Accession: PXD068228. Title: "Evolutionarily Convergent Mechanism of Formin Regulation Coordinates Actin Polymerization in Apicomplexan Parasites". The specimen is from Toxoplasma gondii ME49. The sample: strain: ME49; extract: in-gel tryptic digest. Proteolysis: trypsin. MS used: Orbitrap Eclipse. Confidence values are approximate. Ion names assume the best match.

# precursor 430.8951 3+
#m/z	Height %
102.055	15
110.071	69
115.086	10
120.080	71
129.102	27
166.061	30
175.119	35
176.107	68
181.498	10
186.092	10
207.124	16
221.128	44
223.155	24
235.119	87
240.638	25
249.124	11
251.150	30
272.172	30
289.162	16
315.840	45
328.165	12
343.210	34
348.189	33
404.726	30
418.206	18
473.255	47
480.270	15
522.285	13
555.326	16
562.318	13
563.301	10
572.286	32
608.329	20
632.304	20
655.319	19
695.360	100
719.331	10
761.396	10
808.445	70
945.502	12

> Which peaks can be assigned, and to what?
175.12 [y1], 272.17 [y2], 343.21 [y3], 480.27 [y4], 240.64 [y4++], 608.33 [y6], 695.36 [y7], 808.45 [y8], 404.73 [y8++], 945.50 [y9], 473.26 [y9++], 315.84 [y9+++], 348.19 [y10+++], 249.12 [b2], 563.30 [y11-H2O++], 328.17 [b3-H2O], 221.13 [a2], 207.12 [int(PH-CO)], 223.16 [int(HL-CO)], 235.12 [int(PH)], 251.15 [int(HL)], 110.07 [Imm-H], 120.08 [Imm-F]

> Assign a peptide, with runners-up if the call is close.
FTPHLSGAHAPR, probability 0.99